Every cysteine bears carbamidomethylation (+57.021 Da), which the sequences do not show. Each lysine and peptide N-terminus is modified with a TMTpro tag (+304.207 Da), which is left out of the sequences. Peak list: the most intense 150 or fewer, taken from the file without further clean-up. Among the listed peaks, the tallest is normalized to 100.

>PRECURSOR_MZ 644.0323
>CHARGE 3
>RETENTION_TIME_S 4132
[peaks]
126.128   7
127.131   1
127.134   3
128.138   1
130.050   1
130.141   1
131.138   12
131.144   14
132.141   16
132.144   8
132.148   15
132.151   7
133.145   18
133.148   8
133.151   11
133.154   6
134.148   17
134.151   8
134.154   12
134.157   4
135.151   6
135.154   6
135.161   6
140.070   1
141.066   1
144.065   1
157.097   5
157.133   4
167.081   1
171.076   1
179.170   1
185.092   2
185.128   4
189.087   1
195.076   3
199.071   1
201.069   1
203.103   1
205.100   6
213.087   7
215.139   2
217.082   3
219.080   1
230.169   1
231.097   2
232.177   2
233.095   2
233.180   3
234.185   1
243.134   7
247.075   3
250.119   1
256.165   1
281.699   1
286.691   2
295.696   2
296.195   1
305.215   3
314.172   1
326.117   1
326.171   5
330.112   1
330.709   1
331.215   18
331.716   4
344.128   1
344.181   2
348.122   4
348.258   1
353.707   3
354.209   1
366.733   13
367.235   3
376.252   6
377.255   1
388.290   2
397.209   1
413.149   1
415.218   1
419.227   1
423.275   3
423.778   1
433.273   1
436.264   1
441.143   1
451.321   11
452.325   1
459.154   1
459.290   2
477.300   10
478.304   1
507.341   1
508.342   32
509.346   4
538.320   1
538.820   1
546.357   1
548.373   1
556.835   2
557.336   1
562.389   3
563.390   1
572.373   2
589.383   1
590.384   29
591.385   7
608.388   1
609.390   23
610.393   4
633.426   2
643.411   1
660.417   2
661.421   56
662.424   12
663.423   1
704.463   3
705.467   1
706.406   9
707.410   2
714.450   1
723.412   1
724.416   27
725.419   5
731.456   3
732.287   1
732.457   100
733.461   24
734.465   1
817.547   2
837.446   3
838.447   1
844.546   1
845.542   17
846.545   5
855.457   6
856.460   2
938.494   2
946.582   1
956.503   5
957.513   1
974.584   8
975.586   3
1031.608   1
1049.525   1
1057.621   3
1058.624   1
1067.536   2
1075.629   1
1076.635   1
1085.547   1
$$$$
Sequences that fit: {"ATLAALETMDTGK": "near certain"}
Formula: C71[13C]14H146N16[15N]4O27S | Theoretical neutral mass: 1929.0738 Da | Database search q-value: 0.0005 | Protein: Retinaldehyde dehydrogenase 3 (ALDH1A3, P47895) | Order taken from the database: none
Peak labels:
  126.13 tag reporter
  127.13 tag reporter
  127.13 tag reporter
  128.14 tag reporter
  130.14 tag reporter
  131.14 tag reporter
  131.14 tag reporter
  132.14 tag reporter
  132.14 tag reporter
  132.15 tag reporter
  132.15 tag reporter
  133.15 tag reporter
  133.15 tag reporter
  133.15 tag reporter
  133.15 tag reporter
  134.15 tag reporter
  134.15 tag reporter
  134.15 tag reporter
  134.16 tag reporter
  135.15 tag reporter
  135.15 tag reporter
  135.16 tag reporter
  157.13 internal LA-CO
  185.13 internal LA
  189.09 internal DT-CO
  199.07 internal DT-H2O
  203.10 internal ET-CO
  205.10 internal TM-CO
  213.09 internal ET-H2O
  215.14 internal TL
  217.08 internal DT
  219.08 internal MD-CO
  231.10 internal ET
  233.10 internal TM
  243.13 internal LE
  247.08 internal MD
  256.17 internal LAA
  305.22 tag ion
  314.17 internal ALE
  326.17 internal LET-H2O
  330.11 internal TMD-H2O
  344.18 internal LET
  348.12 internal TMD
  348.26 a1
  353.71 y4-H2O++
  354.21 y4-H2O++ isotope
  376.25 b1
  377.26 b1 isotope
  415.22 internal ALET
  419.23 y5-H2O++
  451.32 y1
  452.33 y1 isotope
  459.29 b2-H2O
  477.30 b2
  478.30 b2 isotope
  508.34 y2
  509.35 y2 isotope
  562.39 a3
  563.39 a3 isotope
  572.37 b3-H2O
  590.38 b3
  591.39 b3 isotope
  609.39 y3
  610.39 y3 isotope
  633.43 a4
  661.42 b4
  662.42 b4 isotope
  663.42 b4 2nd isotope
  704.46 a5
  705.47 a5 isotope
  706.41 y4-H2O
  707.41 y4-H2O isotope
  714.45 b5-H2O
  724.42 y4
  725.42 y4 isotope
  732.46 b5
  733.46 b5 isotope
  734.47 b5 2nd isotope
  817.55 a6
  837.45 y5-H2O
  838.45 y5-H2O isotope
  845.54 b6
  846.55 b6 isotope
  855.46 y5
  856.46 y5 isotope
  938.49 y6-H2O
  956.50 y6
  957.51 y6 isotope
  974.58 b7
  975.59 b7 isotope
  1057.62 b8-H2O
  1058.62 b8-H2O isotope
  1067.54 y7-H2O
  1075.63 b8
  1076.64 b8 isotope
  1085.55 y7

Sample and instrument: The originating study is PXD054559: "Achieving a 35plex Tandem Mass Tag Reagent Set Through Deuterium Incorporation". The sample originates from Homo sapiens. Experimental condition: material: cells. enzyme=trypsin. The fragmentation method was HCD.